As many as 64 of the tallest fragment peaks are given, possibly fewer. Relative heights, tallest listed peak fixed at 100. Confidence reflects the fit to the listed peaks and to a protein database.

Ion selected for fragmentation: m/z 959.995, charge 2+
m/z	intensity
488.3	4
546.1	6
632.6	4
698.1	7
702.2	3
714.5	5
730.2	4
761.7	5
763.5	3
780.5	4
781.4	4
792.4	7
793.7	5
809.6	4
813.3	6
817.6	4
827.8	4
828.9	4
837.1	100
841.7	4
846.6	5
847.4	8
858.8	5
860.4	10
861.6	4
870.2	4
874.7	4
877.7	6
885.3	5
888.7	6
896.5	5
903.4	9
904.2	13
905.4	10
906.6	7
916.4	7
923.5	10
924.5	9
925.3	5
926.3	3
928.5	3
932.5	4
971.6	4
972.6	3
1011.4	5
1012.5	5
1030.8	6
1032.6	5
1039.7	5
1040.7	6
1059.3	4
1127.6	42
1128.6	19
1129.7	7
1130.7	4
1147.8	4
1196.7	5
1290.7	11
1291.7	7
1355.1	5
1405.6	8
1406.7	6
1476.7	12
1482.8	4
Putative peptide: FVPVADYPAVVESLAADR
Chance of being right: 0.99
Chemical formula: C88H135N21O27; Calculated mass: 1917.9836 Da; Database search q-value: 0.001; From protein: Phosphonate transport system-binding protein (ptxB, Q88PM6); Position in protein: 61-78; Taxon: Pseudomonas putida; Neutral mass: 1917.975 Da; Residues the ladder does not order: F1-V2, P3-V4, P8-V10, V11-R18
Fragment assignments: 792.4 b7, 837.1 y16++, 860.4 y8, 1127.6 y11, 1128.6 y11 M+1, 1290.7 y12, 1291.7 y12 M+1, 1405.6 y13, 1406.7 y13 M+1, 1476.7 y14

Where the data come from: The sample was prepared from Pseudomonas putida KT2440. The sample: strain: KT2440; material: PHA granules; medium: M63 nitrogen-limited minimal medium with 15 mM sodium octanoate; time: 24 hours; extract: sucrose gradient granule isolation. Enzymatic digestion was performed using trypsin. These are CID spectra acquired on LTQ Orbitrap Velos. Fragment masses are of low resolution, good to about 0.5 m/z.